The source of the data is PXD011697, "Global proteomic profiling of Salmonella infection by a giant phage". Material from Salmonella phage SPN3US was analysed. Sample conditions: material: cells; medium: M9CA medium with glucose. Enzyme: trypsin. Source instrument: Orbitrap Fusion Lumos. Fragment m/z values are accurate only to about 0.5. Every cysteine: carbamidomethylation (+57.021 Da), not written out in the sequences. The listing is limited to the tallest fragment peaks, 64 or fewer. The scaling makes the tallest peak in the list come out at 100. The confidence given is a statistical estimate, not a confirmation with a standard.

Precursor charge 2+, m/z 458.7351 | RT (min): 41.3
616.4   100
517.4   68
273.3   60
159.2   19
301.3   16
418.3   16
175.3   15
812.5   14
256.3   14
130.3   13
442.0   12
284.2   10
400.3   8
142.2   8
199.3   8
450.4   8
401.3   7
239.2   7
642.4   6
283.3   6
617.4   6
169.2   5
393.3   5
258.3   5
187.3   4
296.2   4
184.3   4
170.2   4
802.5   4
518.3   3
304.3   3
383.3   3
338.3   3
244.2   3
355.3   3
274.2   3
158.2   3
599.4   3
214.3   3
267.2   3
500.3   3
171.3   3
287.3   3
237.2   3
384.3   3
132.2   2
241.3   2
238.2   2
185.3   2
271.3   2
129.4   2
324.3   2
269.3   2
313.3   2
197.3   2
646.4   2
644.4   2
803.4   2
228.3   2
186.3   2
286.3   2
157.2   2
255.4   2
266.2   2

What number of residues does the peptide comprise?
Residues: 7.

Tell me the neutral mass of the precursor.
915.456 Da [(m/z − 1.00728) × 2].

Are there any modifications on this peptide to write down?
The answer is no.

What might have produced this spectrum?
NWVVNER - 99%

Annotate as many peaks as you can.
y1-H2O 157.2 | y1-NH3 158.2 | W immonium 159.2 | y1 175.3 | a2 273.3 | b2-H2O 283.3 | b2-NH3 284.2 | y2-H2O 286.3 | y2-NH3 287.3 | b2 301.3 | y2 304.3 | b3-NH3 383.3 | b3 400.3 | y3 418.3 | y4-NH3 500.3 | y4 517.4 | y4 13C 518.3 | y5-NH3 599.4 | y5 616.4 | y5 13C 617.4 | y6 802.5 | y6 13C 803.4

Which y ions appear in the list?
y1, y2, y3, y4, y5 and y6.

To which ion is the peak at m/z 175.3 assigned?
m/z 175.3 is assigned as y1, that is, the last residue (R), charge 1+.

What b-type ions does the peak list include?
b2 and b3.

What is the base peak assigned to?
The ion at m/z 616.4 is y5, corresponding to the last 5 residues (VVNER), charge 1+.